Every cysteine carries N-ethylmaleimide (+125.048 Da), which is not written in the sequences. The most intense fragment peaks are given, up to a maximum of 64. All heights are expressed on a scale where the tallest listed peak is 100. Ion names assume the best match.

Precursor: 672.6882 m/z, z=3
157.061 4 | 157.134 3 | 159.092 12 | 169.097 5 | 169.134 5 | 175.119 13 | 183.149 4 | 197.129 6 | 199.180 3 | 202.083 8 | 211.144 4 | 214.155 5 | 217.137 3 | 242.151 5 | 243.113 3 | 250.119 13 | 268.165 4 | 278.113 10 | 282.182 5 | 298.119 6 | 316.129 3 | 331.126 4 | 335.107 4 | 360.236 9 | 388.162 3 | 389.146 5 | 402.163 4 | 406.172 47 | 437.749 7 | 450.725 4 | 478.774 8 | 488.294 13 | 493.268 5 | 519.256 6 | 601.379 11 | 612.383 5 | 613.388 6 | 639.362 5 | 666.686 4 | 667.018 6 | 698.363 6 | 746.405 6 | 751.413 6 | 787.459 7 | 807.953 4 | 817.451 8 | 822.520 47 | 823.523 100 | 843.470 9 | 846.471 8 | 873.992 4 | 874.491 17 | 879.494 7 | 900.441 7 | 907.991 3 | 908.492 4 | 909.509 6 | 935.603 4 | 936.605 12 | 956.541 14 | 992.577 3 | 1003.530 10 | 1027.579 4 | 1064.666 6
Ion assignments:
175.119 y1
360.236 y3
488.294 y4
601.379 y5
787.459 y6
874.491 y7
437.749 y7^2
1003.530 y8
751.413 y12^2
807.953 y13^2
843.470 y14^2
907.991 y15^2
202.083 b2
331.126 b3
402.163 b4
900.441 b8
450.725 b8^2
493.268 y8-H2O^2
666.686 precursor-H2O^3
667.018 precursor-NH3^3
159.092 Imm-W
908.492 y15^2 iso1
Suggested sequence: SNEALKQEIESWIQGKR (0.99)
PTMs: none
Elemental formula: C87H142N26O29
Monoisotopic mass: 2015.0436 Da
Explained intensity: 29%
Backbone bonds with an ion: 12 of 16
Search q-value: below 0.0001
Protein: Ubiquitin conjugation factor E4 A (Ube4A, Q9U4F8)
Position in protein: 970-986
Protein's organism: Drosophila melanogaster

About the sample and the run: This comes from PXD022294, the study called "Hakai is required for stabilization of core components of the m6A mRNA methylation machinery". The sample was taken from Drosophila melanogaster. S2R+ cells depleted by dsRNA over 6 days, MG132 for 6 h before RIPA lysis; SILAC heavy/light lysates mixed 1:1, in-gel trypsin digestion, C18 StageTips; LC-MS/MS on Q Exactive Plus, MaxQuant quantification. Sample conditions: strain: S2R+; material: cells; genotype: control knockdown (lacZ dsRNA). Proteins were digested with trypsin. MS2 spectra: HCD, acquired on Q Exactive Plus.